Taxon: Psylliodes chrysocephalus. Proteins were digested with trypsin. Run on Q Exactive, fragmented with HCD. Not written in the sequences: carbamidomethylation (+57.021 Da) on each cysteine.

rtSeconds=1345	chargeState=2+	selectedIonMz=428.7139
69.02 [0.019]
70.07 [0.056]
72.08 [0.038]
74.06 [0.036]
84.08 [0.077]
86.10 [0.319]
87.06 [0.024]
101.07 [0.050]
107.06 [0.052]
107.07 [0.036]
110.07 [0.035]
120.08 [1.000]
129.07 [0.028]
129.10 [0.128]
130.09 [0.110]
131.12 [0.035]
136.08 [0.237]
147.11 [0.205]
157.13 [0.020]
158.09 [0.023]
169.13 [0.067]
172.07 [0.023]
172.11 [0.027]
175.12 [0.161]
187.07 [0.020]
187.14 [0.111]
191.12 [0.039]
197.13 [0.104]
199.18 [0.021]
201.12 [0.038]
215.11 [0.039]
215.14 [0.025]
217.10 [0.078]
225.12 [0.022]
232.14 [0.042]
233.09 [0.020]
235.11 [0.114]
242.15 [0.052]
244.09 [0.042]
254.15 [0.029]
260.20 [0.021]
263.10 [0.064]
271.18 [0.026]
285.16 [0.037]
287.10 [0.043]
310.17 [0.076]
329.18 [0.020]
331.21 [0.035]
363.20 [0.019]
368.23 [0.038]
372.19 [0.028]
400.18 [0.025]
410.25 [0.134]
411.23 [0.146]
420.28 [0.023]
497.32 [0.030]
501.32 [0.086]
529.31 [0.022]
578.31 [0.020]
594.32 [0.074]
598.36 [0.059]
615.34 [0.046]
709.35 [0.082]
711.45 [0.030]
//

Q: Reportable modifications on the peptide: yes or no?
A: Yes, as follows: deamidation on N2.

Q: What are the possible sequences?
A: FN[Deamidated]GNLYK (confidence 0.95)

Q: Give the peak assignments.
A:
ion	m/z
y1	147.11
y2	310.17
y5	594.32
y6	709.35
b2	263.10
y1-H2O	129.10
y1-NH3	130.09
a2	235.11
internal-GN	172.07
internal-GNL	285.16
internal-N[Deamidated]GN	287.10
internal-N[Deamidated]GNL	400.18
immonium K-NH3	84.08
immonium L/I	86.10
immonium N	87.06
immonium F	120.08
immonium Y	136.08

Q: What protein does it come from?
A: Serpin domain-containing protein (PSYICH_LOCUS5996, A0A9P0CN97), residues 34 to 40.

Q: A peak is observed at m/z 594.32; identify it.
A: mz=594.32; ion=y5; description=the last 5 residues (GNLYK), charge 1+

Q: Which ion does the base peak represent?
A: m/z 120.08 = immonium F; the immonium ion of phenylalanine.